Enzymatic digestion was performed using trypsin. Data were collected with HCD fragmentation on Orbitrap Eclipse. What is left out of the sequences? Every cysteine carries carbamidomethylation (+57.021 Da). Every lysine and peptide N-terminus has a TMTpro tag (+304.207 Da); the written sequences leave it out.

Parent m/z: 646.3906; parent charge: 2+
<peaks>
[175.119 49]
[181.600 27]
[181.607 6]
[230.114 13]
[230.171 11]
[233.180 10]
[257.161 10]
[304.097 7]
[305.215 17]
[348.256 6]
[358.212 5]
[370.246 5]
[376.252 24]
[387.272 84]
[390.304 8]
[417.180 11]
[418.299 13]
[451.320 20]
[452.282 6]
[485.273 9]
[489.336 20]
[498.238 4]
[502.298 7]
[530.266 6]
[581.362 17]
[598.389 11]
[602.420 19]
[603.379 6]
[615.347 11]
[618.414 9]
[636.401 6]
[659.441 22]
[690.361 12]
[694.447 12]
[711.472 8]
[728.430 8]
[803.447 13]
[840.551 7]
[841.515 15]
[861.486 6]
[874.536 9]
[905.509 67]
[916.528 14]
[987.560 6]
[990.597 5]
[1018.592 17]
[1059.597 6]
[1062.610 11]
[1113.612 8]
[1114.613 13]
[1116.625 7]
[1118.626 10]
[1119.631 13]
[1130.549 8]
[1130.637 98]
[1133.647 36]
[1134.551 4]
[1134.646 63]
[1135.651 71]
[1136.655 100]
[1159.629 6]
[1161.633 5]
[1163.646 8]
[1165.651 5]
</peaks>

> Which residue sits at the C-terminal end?
Residue: arginine (R).

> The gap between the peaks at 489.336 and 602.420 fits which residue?
The gap is 113.084, which matches leucine or isoleucine (L/I), residue mass 113.084.

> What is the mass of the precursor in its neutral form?
Subtract 1.00728 from the m/z and multiply the result by 2: 1290.767 Da.

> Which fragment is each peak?
- 175.119: y1
- 387.272: y3
- 502.298: y4
- 690.361: y6
- 803.447: y7
- 916.528: y8
- 376.252: b1
- 489.336: b2
- 602.420: b3
- 659.441: b4
- 905.509: b6
- 1018.592: b7
- 257.161: y2-NH3
- 370.246: y3-NH3
- 485.273: y4-NH3
- 348.256: a1
- 990.597: a7
- 304.097: int. GMD
- 417.180: int. LGMD
- 305.215: tag ion

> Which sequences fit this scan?
ALLGMDLVR
Chance of being right: 0.99

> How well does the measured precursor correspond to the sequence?
Error +0.9 ppm vs. calculated m/z 646.3900.

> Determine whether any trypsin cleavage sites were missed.
Count: 0.

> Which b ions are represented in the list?
b1, b2, b3, b4, b6 and b7.